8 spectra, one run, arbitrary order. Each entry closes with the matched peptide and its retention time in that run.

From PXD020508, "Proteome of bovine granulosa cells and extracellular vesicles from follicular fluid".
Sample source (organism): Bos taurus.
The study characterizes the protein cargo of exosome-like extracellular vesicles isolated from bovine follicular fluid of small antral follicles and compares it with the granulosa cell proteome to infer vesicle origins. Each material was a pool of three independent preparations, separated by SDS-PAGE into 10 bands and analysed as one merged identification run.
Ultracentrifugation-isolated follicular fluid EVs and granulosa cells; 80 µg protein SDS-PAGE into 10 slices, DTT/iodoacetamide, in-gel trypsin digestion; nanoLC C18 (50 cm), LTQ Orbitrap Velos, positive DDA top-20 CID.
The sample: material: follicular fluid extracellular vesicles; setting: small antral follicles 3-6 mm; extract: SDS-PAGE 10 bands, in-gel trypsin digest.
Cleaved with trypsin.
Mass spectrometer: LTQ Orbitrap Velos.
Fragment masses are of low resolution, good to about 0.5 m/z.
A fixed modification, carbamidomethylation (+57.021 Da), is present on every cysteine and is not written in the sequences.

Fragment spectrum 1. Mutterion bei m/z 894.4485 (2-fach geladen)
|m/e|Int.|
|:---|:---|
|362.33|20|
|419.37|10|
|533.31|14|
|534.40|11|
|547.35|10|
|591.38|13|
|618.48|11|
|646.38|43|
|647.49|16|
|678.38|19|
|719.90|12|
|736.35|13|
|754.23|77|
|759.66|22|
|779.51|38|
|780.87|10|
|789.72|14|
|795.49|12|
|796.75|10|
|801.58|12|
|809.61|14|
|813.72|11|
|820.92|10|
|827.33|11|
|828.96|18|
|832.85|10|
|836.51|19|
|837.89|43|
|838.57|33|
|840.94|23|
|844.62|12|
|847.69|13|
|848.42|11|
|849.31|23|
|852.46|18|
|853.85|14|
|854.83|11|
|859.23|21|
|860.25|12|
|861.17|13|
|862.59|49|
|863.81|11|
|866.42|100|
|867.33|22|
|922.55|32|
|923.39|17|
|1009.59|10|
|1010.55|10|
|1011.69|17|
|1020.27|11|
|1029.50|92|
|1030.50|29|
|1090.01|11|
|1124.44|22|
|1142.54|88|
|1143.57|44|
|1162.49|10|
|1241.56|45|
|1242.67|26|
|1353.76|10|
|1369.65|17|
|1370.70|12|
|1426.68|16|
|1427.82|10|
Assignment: IPAHQVLYSTSGGDASGK
Assignment confidence: secure, 99%
What each peak is: 362.33 is y4+ | 419.37 is b4+ | 547.35 is b5+ | 591.38 is y7+ | 618.48 is a6+ | 646.38 is b6+ | 647.49 is b6+ isotope | 678.38 is y8+ | 754.23 is y15++ | 779.51 is y9+ | 789.72 is y16++ | 837.89 is y17++ | 848.42 is y10-H2O+ | 866.42 is y10+ | 867.33 is y10+ isotope | 922.55 is b8+ | 923.39 is b8+ isotope | 1009.59 is b9+ | 1029.50 is y11+ | 1030.50 is y11+ isotope | 1142.54 is y12+ | 1143.57 is y12+ isotope | 1241.56 is y13+ | 1242.67 is y13+ isotope | 1369.65 is y14+ | 1370.70 is y14+ isotope | 1426.68 is b14+ | 1427.82 is b14+ isotope
RT (min): 43.4

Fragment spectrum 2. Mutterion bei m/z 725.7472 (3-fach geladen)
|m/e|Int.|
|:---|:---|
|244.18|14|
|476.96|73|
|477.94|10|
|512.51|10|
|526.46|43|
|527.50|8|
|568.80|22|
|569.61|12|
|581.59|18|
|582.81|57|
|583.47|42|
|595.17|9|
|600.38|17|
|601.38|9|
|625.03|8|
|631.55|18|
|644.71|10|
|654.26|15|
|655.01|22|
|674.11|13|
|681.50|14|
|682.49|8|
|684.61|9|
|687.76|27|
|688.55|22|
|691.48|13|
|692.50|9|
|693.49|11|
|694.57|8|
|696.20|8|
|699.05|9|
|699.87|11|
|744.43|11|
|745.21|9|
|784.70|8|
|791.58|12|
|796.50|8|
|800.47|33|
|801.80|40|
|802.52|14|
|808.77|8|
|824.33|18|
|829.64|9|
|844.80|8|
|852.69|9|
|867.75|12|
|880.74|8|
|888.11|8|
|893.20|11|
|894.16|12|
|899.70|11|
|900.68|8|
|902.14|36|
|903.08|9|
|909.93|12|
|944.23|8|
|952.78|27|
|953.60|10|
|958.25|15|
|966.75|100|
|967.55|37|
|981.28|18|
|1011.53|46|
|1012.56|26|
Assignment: RRVNSLPEVLPILNSNEPK
Assignment confidence: secure, 99%
What each peak is: 244.18 is y2+ | 476.96 is b8++ | 526.46 is b4+ or b9++ | 582.81 is b10++ | 631.55 is b11++ | 674.11 is y18+++ | 801.80 is b14++ or y7+ | 902.14 is b16++ | 952.78 is b8+ | 953.60 is b8+ isotope | 966.75 is b17++ | 1011.53 is y9+ | 1012.56 is y9+ isotope
RT (min): 76.3

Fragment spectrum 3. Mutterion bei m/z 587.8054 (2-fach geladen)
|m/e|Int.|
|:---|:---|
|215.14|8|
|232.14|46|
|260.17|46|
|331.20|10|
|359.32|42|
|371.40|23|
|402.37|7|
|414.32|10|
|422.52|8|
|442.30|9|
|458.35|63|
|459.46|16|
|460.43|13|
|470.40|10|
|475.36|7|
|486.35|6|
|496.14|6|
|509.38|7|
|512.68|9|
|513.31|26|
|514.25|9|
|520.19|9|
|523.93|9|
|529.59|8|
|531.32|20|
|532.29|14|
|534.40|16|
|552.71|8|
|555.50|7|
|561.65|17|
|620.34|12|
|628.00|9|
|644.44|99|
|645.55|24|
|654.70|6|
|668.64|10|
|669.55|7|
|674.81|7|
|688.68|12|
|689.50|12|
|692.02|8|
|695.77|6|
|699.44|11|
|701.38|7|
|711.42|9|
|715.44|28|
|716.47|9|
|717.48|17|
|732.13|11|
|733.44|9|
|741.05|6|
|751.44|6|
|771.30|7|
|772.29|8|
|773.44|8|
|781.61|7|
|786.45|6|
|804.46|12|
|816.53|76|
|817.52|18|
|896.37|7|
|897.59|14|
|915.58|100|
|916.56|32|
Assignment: CVVTAWSPVR
Assignment confidence: secure, 99%
What each peak is: 232.14 is a2+ | 260.17 is b2+ | 331.20 is a3+ | 359.32 is b3+ | 371.40 is y3+ | 442.30 is b4-H2O+ | 458.35 is y4+ | 459.46 is y4+ isotope | 513.31 is b5-H2O+ | 514.25 is b5-H2O+ isotope | 531.32 is b5+ | 644.44 is y5+ | 645.55 is y5+ isotope | 699.44 is b6-H2O+ | 715.44 is y6+ | 716.47 is y6+ isotope | 717.48 is b6+ | 786.45 is b7-H2O+ | 804.46 is b7+ | 816.53 is y7+ | 817.52 is y7+ isotope | 897.59 is y8-H2O+ | 915.58 is y8+ | 916.56 is y8+ isotope
RT (min): 65.8

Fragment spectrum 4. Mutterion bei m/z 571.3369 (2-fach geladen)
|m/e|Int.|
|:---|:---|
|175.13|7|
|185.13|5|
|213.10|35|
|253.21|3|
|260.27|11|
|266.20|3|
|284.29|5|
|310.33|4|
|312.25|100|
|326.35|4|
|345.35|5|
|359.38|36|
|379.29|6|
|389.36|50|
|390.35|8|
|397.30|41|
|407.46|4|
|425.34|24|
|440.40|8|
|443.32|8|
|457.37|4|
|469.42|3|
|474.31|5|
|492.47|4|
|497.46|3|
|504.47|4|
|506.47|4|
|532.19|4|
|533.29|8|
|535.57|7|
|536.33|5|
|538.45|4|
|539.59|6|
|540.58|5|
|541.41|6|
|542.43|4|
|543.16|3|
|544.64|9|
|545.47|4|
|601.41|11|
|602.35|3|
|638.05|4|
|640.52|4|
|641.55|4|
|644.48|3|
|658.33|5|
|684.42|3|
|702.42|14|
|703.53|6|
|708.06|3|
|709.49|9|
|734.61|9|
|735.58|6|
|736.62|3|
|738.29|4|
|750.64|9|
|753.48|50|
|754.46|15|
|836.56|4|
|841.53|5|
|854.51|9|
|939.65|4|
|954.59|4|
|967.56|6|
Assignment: GILRTPDTIR
Assignment confidence: secure, 99%
What each peak is: 175.13 is y1+ | 266.20 is b3-H2O+ | 284.29 is b3+ | 389.36 is y3+ | 390.35 is y3+ isotope | 440.40 is b4+ | 504.47 is y4+ | 541.41 is b5+ | 601.41 is y5+ | 602.35 is y5+ isotope | 684.42 is y6-H2O+ | 702.42 is y6+ | 703.53 is y6+ isotope | 753.48 is b7+ | 754.46 is b7+ isotope | 836.56 is b8-H2O+ | 841.53 is y7-NH3+ | 854.51 is b8+ | 939.65 is a9+ | 954.59 is y8-NH3+ | 967.56 is b9+
RT (min): 53.0

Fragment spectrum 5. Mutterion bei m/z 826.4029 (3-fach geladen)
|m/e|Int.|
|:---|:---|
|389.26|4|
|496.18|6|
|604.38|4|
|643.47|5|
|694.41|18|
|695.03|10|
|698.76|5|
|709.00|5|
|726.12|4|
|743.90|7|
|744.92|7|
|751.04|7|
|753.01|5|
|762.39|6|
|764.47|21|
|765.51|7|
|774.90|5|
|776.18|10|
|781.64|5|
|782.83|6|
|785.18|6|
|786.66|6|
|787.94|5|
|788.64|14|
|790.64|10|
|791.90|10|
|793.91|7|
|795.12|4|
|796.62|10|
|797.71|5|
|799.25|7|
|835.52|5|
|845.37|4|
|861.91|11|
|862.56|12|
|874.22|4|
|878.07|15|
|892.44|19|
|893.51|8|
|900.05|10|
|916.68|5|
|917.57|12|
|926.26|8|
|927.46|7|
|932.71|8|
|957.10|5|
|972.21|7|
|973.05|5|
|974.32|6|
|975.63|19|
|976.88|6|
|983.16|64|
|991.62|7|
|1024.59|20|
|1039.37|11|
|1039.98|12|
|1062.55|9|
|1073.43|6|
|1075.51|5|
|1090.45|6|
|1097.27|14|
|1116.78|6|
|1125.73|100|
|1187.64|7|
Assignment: NIGDINQDGYPDIAVGAPYDGKGK
Assignment confidence: secure, 99%
What each peak is: 389.26 is y4+ | 694.41 is y14++ | 743.90 is b14++ | 764.47 is y7+ | 765.51 is y7+ isotope | 776.18 is y15++ | 788.64 is y23+++ | 835.52 is y8+ | 861.91 is y17++ | 892.44 is y9+ | 893.51 is y9+ isotope | 983.16 is y19++ | 991.62 is y10+ | 1039.98 is y20++ | 1062.55 is y11+ | 1090.45 is b10+ | 1097.27 is y21++ | 1125.73 is y22++ | 1187.64 is b11+
RT (min): 77.4

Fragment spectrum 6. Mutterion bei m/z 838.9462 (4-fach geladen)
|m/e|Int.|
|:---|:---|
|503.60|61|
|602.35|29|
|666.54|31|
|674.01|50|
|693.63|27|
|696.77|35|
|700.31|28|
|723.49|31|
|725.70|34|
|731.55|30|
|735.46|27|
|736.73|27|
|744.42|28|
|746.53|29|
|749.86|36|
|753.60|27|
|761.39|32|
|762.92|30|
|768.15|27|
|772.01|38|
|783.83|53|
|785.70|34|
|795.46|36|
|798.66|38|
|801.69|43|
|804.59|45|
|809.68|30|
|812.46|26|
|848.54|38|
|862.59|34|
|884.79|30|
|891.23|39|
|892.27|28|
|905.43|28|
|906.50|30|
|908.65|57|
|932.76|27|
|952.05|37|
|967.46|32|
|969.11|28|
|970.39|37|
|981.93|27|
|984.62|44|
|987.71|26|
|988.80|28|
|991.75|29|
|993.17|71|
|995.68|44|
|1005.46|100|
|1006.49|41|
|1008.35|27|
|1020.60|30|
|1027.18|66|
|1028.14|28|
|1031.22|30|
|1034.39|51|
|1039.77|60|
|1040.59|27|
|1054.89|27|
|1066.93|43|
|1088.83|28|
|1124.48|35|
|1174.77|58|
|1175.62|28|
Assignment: SGDKIFIGNVNNSGLKINLFDTPLETQYVR
Assignment confidence: secure, 99%
What each peak is: 666.54 is y5+ | 674.01 is b13++ | 761.39 is b7+ | 795.46 is y6+ | 908.65 is y7+ | 993.17 is b19++ | 1005.46 is y8+ | 1006.49 is y8+ isotope | 1066.93 is b20++ | 1124.48 is b21++ | 1174.77 is b22++
RT (min): 95.2

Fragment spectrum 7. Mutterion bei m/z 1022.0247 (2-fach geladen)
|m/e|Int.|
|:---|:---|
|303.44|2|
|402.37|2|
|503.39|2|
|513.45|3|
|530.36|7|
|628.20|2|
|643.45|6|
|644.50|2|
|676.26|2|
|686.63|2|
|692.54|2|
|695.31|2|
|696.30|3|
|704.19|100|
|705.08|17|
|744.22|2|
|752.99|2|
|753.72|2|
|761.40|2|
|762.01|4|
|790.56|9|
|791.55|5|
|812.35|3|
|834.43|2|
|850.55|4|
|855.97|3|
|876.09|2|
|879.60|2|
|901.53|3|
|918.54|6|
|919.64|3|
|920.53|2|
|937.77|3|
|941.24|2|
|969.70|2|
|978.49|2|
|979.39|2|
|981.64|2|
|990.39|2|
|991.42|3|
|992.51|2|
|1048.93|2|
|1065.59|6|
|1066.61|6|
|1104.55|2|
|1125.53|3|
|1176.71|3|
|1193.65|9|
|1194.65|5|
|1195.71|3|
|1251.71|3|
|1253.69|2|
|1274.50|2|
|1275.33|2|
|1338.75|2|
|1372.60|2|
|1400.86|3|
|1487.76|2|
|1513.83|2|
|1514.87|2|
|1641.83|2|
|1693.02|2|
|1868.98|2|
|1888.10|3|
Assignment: VAYSTDGRQFQFIQVAGR
Assignment confidence: secure, 99%
What each peak is: 402.37 is y4+ | 513.45 is y5-NH3+ | 530.36 is y5+ | 643.45 is y6+ | 644.50 is y6+ isotope | 676.26 is b7-H2O+ | 704.19 is y12++ | 790.56 is y7+ | 791.55 is y7+ isotope | 850.55 is b8+ | 901.53 is y8-NH3+ | 918.54 is y8+ | 919.64 is y8+ isotope | 978.49 is b9+ | 1065.59 is y9+ | 1125.53 is b10+ | 1176.71 is y10-NH3+ | 1193.65 is y10+ | 1194.65 is y10+ isotope | 1253.69 is b11+ | 1400.86 is b12+ | 1513.83 is b13+ | 1514.87 is b13+ isotope | 1641.83 is b14+ | 1868.98 is b17+
RT (min): 75.3

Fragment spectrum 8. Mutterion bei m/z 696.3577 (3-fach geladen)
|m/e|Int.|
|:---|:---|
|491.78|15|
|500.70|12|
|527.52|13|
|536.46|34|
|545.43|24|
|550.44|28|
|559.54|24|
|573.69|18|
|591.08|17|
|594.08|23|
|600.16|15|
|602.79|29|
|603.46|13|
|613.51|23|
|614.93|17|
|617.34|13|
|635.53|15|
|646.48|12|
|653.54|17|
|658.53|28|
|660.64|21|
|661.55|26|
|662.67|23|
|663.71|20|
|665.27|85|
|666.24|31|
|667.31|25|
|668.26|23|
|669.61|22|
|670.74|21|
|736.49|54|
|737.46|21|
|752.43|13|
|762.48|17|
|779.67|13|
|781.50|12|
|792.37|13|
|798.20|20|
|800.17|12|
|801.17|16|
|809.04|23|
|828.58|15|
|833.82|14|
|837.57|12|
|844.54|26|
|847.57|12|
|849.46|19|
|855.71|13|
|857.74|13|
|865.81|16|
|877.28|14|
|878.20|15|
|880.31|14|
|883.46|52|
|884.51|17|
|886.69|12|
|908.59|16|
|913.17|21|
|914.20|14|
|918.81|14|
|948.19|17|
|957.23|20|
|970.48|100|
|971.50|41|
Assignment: LGSRLYGPSSVSFAEDFVR
Assignment confidence: secure, 99%
What each peak is: 536.46 is y4+ | 559.54 is b11++ | 665.27 is y5+ | 666.24 is y5+ isotope | 736.49 is y6+ | 737.46 is y6+ isotope | 837.57 is y15++ | 844.54 is b8+ | 883.46 is y7+ | 884.51 is y7+ isotope | 957.23 is b18++ | 970.48 is y8+ | 971.50 is y8+ isotope
RT (min): 86.8